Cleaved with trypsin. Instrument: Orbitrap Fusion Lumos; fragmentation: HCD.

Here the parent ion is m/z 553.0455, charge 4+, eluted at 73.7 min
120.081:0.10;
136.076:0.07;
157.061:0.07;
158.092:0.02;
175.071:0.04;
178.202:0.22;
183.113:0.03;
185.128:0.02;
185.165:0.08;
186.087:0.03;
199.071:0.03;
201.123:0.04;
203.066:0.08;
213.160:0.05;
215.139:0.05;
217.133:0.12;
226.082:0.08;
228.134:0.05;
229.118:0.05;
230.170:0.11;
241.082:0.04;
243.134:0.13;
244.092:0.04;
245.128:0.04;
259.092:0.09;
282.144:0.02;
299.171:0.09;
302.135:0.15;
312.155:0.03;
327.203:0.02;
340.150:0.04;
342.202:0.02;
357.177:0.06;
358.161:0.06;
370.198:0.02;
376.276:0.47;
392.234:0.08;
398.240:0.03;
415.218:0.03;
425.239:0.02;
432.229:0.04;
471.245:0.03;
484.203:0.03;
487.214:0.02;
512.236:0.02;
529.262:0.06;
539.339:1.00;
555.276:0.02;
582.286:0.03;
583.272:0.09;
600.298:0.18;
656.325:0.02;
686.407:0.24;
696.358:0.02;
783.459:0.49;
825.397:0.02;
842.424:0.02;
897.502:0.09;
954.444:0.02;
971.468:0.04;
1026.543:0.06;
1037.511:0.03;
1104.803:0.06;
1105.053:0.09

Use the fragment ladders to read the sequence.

Taking the precursor at m/z 553.0455 with its charge of 4+, we get a neutral mass of 2208.153 Da.

The y series goes from the C-terminus, and its starting value is water plus a proton (19.018):
y1 376.276: +357.258 = K(+229.16)
y2 539.339: +163.063 = Y
y3 686.407: +147.068 = F
y4 783.459: +97.052 = P
y5 897.502: +114.043 = N
y6 1026.543: +129.041 = E
Subtracting the last y ion from MH+: 1182.62 = an unread stretch

b series from the N-terminal end, starting value H+ (1.007):
b2 203.066: +202.059 = tentatively A + M, or D + S, order unknown
b3 302.135: +99.069 = V
b4 415.218: +113.083 = L/I
b5 529.262: +114.044 = N
b6 600.298: +71.036 = A
b8 842.424: +242.126 = tentatively E + L/I, order unknown
b9 971.468: +129.044 = E

b 971.468 plus y 1026.543 differs from the neutral mass plus two protons by 212.16 = tentatively L/I + V, order unknown

Reading, N- to C-terminus: [gap 202.059]VLNA[gap 242.126]E[gap 212.16]ENPFYK[+229.1629] (unresolved stretches are given as masses). Any L could be I.

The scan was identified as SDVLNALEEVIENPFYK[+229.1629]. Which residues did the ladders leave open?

SD weighs 202.059, for the gap of 202.059.
LE weighs 242.127, for the gap of 242.126.
VI weighs 212.152, for the gap of 212.16.
The peptide's calculated mass is 2208.152 Da.

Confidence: 0.99
Ion assignments: 376.28 is y1+; 539.34 is y2+; 686.41 is y3+; 783.46 is y4+; 392.23 is y4++; 897.50 is y5+; 1026.54 is y6+; 203.07 is b2+; 302.14 is b3+; 415.22 is b4+; 529.26 is b5+; 600.30 is b6+; 842.42 is b8+; 971.47 is b9+; 512.24 is b5-NH3+; 582.29 is b6-H2O+; 583.27 is b6-NH3+; 696.36 is b7-NH3+; 825.40 is b8-NH3+; 954.44 is b9-NH3+; 175.07 is a2+; 158.09 is int. NA-CO; 185.13 is int. AL; 185.17 is int. VL-CO; 186.09 is int. NA; 201.12 is int. EV-CO; 213.16 is int. VL; 215.14 is int. LE-CO; 217.13 is int. PF-CO; 226.08 is int. EN-H2O; 228.13 is int. LN; 229.12 is int. EV; 241.08 is int. EE-H2O; 243.13 is int. LE; 244.09 is int. EN; 245.13 is int. PF; 259.09 is int. EE; 299.17 is int. LNA; 327.20 is int. VLN; 340.15 is int. EEV-H2O; 342.20 is int. EVI; 357.18 is int. IEN; 358.16 is int. EEV; 398.24 is int. VLNA; 471.25 is int. LEEV; 120.08 is imm F; 136.08 is imm Y; 230.17 is intact tag